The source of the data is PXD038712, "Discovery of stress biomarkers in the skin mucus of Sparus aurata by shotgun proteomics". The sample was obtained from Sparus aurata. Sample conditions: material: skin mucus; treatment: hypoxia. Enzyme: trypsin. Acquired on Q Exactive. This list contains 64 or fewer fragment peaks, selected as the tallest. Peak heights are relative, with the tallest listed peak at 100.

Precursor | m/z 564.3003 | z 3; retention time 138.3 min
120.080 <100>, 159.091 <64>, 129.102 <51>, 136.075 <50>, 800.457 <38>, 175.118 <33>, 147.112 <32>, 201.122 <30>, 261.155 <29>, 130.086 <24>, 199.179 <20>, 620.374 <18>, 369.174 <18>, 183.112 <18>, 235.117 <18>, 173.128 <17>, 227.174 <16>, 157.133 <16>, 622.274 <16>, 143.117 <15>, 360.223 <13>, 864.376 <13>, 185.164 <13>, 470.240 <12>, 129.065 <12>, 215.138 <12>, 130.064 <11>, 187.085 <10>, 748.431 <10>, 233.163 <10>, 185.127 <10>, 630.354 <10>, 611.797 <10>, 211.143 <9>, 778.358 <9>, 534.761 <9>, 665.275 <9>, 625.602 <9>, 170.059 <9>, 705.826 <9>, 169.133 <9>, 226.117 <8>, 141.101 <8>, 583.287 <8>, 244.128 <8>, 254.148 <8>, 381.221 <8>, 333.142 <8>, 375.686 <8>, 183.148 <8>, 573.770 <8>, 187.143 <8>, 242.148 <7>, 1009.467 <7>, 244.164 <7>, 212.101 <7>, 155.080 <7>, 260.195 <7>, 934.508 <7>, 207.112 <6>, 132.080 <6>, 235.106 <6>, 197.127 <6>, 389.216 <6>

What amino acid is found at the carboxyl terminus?
Residue: lysine (K).

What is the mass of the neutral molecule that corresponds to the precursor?
It is 1689.879 Da, since (m/z − 1.00728) × 3 gives that value.

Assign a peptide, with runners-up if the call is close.
LSALDEQWQFLVNK
Probability correct: 0.99
Runners-up: none

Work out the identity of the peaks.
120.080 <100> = F immonium, 159.091 <64> = W immonium, 129.102 <51> = y1-H2O, 136.075 <50> = n/a, 800.457 <38> = n/a, 175.118 <33> = n/a, 147.112 <32> = y1, 201.122 <30> = b2, 261.155 <29> = y2, 130.086 <24> = y1-NH3, 199.179 <20> = n/a, 620.374 <18> = y5, 369.174 <18> = n/a, 183.112 <18> = b2-H2O, 235.117 <18> = n/a, 173.128 <17> = a2, 227.174 <16> = n/a, 157.133 <16> = n/a, 622.274 <16> = n/a, 143.117 <15> = n/a, 360.223 <13> = y3, 864.376 <13> = n/a, 185.164 <13> = n/a, 470.240 <12> = n/a, 129.065 <12> = n/a, 215.138 <12> = n/a, 130.064 <11> = n/a, 187.085 <10> = n/a, 748.431 <10> = y6, 233.163 <10> = n/a, 185.127 <10> = n/a, 630.354 <10> = n/a, 611.797 <10> = n/a, 211.143 <9> = n/a, 778.358 <9> = n/a, 534.761 <9> = n/a, 665.275 <9> = n/a, 625.602 <9> = n/a, 170.059 <9> = n/a, 705.826 <9> = n/a, 169.133 <9> = n/a, 226.117 <8> = n/a, 141.101 <8> = n/a, 583.287 <8> = n/a, 244.128 <8> = y2-NH3, 254.148 <8> = b3-H2O, 381.221 <8> = n/a, 333.142 <8> = n/a, 375.686 <8> = n/a, 183.148 <8> = n/a, 573.770 <8> = n/a, 187.143 <8> = n/a, 242.148 <7> = n/a, 1009.467 <7> = n/a, 244.164 <7> = a3, 212.101 <7> = n/a, 155.080 <7> = n/a, 260.195 <7> = n/a, 934.508 <7> = y7, 207.112 <6> = n/a, 132.080 <6> = n/a, 235.106 <6> = n/a, 197.127 <6> = n/a, 389.216 <6> = internal QFL